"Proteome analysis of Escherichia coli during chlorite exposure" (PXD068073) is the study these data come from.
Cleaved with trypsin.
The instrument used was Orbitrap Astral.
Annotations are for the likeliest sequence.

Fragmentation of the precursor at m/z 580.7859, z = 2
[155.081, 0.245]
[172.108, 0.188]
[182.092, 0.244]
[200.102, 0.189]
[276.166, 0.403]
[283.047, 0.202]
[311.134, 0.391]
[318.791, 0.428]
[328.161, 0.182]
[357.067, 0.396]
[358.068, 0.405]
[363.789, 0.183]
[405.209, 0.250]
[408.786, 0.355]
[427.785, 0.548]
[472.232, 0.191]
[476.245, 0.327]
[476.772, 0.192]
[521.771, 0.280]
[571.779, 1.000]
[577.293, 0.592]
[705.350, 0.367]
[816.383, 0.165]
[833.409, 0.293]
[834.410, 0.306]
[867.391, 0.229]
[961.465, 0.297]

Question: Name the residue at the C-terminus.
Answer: Arginine, i.e. R.

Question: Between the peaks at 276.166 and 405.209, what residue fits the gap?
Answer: A gap of 129.043 fits glutamate (E), residue mass 129.043.

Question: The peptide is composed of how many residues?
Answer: Number of residues: 10.

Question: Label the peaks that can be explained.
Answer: prec-H2O++ at 571.779 | y5 at 577.293 | y2 at 276.166 | b3-NH3 at 311.134 | y6 at 705.350 | y4 at 476.245 | y7 M+1 at 834.410 | y8 at 961.465 | y7 at 833.409 | y3 at 405.209 | b2-H2O at 182.092 | b8-H2O at 867.391 | y8-H2O++ at 472.232 | b2 at 200.102 | a2 at 172.108 | b3 at 328.161 | y7-NH3 at 816.383

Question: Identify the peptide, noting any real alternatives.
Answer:
- QAQQQTAETR (prob. 99%)

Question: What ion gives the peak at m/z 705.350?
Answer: m/z 705.350 = y6; the last 6 residues (QTAETR), charge 1+.

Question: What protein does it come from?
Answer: Ribonuclease E (rne, P21513), residues 645 to 654.

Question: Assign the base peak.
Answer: m/z 571.779 is prec-H2O++: the whole peptide after loss of water.

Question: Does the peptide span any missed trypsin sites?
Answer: Count: 0.